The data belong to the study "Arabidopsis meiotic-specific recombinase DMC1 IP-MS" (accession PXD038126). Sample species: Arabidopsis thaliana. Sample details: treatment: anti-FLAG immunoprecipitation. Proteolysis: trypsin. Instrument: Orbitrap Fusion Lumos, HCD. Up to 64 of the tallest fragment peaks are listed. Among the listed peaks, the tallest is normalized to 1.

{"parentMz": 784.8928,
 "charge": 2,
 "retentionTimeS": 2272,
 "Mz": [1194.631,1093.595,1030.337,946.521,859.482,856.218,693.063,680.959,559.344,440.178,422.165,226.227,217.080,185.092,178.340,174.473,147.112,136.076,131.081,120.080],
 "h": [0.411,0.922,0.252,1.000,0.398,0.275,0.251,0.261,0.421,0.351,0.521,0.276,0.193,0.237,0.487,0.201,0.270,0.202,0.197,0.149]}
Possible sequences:
* ESGTTFSSNVGEILK, confident
Mods: none | Formula: C67H109N17O26 | Calculated mass: 1567.7730 Da | Error: -1.2 ppm | Bond coverage: 7 of 14 | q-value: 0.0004 | Measured neutral mass: 1567.771 Da | Order not fixed by the main ion series: E1-S2, G3-T4, S8-V10, G11-L14
Fragment ions: 120.080 = Imm-F, 147.112 = y1, 217.080 = b2, 559.344 = y5, 859.482 = y8, 946.521 = y9, 1093.595 = y10, 1194.631 = y11